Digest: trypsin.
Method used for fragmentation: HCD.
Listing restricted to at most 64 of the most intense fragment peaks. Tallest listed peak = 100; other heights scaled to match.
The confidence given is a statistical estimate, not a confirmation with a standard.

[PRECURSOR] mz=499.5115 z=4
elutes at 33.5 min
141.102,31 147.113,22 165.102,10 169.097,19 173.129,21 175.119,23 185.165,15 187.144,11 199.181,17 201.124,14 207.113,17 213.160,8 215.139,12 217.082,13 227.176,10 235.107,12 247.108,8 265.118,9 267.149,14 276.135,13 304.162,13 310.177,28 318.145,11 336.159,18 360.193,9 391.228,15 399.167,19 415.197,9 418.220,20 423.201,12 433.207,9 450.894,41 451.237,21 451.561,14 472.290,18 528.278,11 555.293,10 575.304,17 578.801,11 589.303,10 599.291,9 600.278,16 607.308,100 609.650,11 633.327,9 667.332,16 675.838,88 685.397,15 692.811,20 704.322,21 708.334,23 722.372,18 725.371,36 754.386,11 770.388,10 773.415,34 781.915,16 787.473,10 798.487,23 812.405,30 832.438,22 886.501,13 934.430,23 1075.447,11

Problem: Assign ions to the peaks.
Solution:
- y1 +R, 175.12
- y3 +WG, 418.22
- y7, 812.41
- y9^2 +SR, 528.28
- y10^2 +T, 578.80
- y11^2 +G, 607.31
- y12^2 +H, 675.84
- y12^3, 450.89
- y13^2 +V, 725.37
- y14^2 +L, 781.92
- y15^2 +T, 832.44
- y15^3, 555.29
- y16^3 +Y, 609.65
- y17^3 +A, 633.33
- b2 +PA, 169.10
- b4 +YT, 433.21
- b4-H2O, 415.20
- a2, 141.10
- a3, 304.16
- LV-CO internal, 185.17
- TL-CO internal, 187.14
- AY-CO internal, 207.11
- LV internal, 213.16
- TL internal, 215.14
- AY internal, 235.11
- YT-H2O internal, 247.11
- YT internal, 265.12
- AYT-H2O internal, 318.15
- AYT internal, 336.16

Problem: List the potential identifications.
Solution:
1) PAYTLVHGTSRPPAEWGR (high)

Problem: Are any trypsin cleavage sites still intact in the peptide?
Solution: No missed cleavages.

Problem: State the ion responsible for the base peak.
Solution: At m/z 607.308 the ion is y11^2, which denotes the last 11 residues (GTSRPPAEWGR), charge 2+.